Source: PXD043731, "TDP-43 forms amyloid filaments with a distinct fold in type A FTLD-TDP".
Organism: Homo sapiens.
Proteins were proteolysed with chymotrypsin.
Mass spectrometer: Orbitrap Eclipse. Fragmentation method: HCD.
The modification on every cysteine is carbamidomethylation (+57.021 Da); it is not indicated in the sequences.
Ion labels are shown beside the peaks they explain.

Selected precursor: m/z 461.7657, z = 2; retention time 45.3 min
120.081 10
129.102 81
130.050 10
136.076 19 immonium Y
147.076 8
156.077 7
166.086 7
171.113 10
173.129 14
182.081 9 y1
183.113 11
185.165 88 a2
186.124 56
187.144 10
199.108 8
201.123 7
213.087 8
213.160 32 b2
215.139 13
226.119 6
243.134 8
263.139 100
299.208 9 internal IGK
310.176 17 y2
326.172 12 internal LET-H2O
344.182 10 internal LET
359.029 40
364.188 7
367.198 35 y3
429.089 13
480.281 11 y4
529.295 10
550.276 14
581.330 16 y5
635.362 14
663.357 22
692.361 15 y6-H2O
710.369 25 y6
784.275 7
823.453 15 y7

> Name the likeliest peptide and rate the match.
VLETIGKY
Probability: 0.99